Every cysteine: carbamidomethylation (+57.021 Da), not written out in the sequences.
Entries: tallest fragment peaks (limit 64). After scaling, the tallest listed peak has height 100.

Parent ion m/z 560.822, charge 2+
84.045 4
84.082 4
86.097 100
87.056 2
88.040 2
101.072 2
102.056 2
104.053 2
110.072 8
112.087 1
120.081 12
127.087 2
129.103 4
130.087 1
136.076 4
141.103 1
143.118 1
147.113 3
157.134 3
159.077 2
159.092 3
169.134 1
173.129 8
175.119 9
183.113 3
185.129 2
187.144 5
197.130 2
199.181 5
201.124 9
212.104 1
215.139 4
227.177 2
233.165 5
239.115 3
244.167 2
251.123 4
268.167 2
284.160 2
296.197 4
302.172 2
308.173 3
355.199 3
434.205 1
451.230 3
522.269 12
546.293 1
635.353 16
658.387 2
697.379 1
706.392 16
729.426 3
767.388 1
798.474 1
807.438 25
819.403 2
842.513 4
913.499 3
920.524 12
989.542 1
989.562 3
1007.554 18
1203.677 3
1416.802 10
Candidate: ISLTAIAFER (confidence 0.99)
Molecular formula: C51H85N13O15
Monoisotopic mass: 1119.6288 Da
Bond coverage: 8 of 9
Observed mass: 1119.629 Da
Residues whose order the peaks leave open: F8-E9
Peak identities: 175.119 y1 +R; 451.230 y3 +FE; 522.269 y4 +A; 635.353 y5 +I; 706.392 y6 +A; 807.438 y7 +T; 920.524 y8 +L; 1007.554 y9 +S; 201.124 b2 +IS; 434.205 y3-NH3; 989.542 y9-H2O; 183.113 b2-H2O; 296.197 b3-H2O; 173.129 a2; 157.134 AI-CO internal; 185.129 AI internal; 187.144 LT-CO internal; 197.130 LT-H2O internal; 215.139 LT internal; 284.160 SLT-H2O internal; 302.172 SLT internal; 84.045 immonium E-H2O; 86.097 immonium L/I; 102.056 immonium E; 112.087 immonium R-NH3; 120.081 immonium F

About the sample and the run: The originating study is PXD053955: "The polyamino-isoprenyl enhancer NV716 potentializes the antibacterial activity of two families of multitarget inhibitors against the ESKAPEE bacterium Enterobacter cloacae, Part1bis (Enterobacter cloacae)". The sample was sourced from Enterobacter cloacae. Experimental condition: strain: ATCC 23355; material: cell lysate; extract: streptavidin enrichment of click-labelled proteins. Protease: trypsin. Recorded on Q Exactive Plus. Fragment peaks have been charge-reduced to 1+ wherever their charge could be determined.